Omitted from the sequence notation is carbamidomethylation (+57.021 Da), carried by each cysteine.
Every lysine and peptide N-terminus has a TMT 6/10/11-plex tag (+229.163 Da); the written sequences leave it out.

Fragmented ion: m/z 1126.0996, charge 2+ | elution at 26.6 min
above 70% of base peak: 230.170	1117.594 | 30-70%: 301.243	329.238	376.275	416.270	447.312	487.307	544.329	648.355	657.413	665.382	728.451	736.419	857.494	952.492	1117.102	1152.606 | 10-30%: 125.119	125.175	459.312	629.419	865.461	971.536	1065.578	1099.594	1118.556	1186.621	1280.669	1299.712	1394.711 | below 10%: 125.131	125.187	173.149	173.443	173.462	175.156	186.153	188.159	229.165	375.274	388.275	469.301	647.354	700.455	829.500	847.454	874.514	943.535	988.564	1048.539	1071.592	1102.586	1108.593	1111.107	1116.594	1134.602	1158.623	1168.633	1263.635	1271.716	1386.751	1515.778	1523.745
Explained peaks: tag ion = 230.170, a1 = 301.243, b1 = 329.238, y1 = 376.275, a2 = 388.275, b2 = 416.270, y2 = 447.312, a3 = 459.312, b3-18 = 469.301, b3 = 487.307, b4 = 544.329, a5 = 629.419, y3-17 = 648.355, b5 = 657.413, y3 = 665.382, a6 = 700.455, b6 = 728.451, y4 = 736.419, a7 = 829.500, y5-18 = 847.454, b7 = 857.494, y5 = 865.461, a8 = 943.535, y6 = 952.492, b8 = 971.536, y7 = 1065.578, b9 = 1099.594, prec-18^2 = 1117.102, prec-17^2 = 1117.594, y8-18 = 1134.602, y8 = 1152.606, b10 = 1186.621, y9-17 = 1263.635, a11 = 1271.716, y9 = 1280.669, b11 = 1299.712, b12 = 1386.751, y10 = 1394.711, b13 = 1515.778, y11 = 1523.745
Best match: VSAGLAENQSLSEAW(+31.99)AK
Assignment confidence: 0.90
Modifications: dioxidation on W15
Precursor error: -2.3 ppm
Share of listed intensity explained: 89%
Bonds covered: 16 of 16
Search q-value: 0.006
Protein's organism: Arabidopsis thaliana
Observed mass: 2250.185 Da

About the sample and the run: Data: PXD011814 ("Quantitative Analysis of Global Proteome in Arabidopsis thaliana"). Origin (species): Arabidopsis thaliana. Conditions of this sample: material: seedling. Protease used: trypsin. MS/MS on Q Exactive, fragmentation by HCD.